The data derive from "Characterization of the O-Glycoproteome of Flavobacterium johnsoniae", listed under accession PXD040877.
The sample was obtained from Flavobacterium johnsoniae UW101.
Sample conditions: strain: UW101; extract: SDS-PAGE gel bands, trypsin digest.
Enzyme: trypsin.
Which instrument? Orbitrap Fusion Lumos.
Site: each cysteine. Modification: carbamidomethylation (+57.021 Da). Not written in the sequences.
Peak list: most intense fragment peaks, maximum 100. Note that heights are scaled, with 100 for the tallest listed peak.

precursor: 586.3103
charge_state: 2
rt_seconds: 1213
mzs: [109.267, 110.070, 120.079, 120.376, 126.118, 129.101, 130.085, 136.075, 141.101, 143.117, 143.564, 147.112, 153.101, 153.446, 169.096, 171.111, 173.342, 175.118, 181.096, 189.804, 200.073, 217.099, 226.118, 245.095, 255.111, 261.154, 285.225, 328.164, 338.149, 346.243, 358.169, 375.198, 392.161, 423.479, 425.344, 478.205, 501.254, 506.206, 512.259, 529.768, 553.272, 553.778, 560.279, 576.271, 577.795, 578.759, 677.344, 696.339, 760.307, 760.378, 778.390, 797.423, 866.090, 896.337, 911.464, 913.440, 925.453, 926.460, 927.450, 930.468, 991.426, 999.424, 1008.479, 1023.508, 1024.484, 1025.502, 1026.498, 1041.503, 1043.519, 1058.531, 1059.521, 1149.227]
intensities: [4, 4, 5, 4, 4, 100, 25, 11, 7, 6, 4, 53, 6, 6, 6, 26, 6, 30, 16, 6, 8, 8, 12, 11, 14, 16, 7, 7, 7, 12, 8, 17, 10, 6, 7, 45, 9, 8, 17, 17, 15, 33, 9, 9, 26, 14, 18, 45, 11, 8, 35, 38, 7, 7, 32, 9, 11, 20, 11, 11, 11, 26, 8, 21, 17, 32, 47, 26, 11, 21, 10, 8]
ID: LGAGLRNDNNK, 0.99
Modifications: none | Chemical formula: C47H82N18O17 | Theoretical neutral mass: 1170.6105 Da | Mass error: -3.8 ppm | Explained intensity: 41% | Bond coverage: 6 of 10 | From protein: TonB-dependent receptor (Fjoh_3901, A5FD15) | Protein positions: 410-420 | Taxon: Flavobacterium johnsoniae | Measured neutral mass: 1170.606 Da | Order taken from the database: G4-D8
Matched peaks: 129.101 [y1-H2O], 130.085 [y1-NH3], 143.117 [a2], 147.112 [y1], 153.101 [b2-H2O], 171.111 [b2], 261.154 [y2], 358.169 [y3-NH3], 375.198 [y3], 501.254 [y9^2], 529.768 [y10^2], 577.795 [precursor-NH3^2], 797.423 [b8], 911.464 [b9], 913.440 [y8-NH3], 930.468 [y8], 1008.479 [b10-NH3], 1025.502 [b10], 1041.503 [y10-NH3], 1058.531 [y10]
Probable co-eluting peptide: M[+15.9949]PFTSDEAKK (2+), giving 245.095 [b2], 346.243 [y3], 392.161 [b3], 677.344 [y6], 778.390 [y7], 925.453 [y8]